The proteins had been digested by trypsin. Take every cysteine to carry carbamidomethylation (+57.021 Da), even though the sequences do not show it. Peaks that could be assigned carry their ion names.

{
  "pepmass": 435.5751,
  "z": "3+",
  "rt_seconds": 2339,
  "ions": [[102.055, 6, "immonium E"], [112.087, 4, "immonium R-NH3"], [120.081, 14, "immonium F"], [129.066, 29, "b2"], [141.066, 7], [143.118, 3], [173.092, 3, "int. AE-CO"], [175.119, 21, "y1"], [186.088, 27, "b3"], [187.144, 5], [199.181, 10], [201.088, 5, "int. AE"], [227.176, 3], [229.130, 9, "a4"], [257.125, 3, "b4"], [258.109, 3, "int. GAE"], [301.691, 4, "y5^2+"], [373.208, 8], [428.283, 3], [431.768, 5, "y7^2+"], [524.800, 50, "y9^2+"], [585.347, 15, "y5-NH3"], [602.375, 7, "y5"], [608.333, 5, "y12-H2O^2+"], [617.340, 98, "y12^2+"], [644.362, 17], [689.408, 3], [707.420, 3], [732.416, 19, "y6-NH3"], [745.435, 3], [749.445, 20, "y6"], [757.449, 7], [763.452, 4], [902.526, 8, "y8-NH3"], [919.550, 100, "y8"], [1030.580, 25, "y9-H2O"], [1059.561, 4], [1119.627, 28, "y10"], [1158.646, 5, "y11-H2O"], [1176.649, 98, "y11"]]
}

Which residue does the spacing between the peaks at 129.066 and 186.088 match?
Gap of 57.022 observed, consistent with residue mass 57.021 for glycine (G).

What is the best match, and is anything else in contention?
  AGGAEGLFGTLRR 99%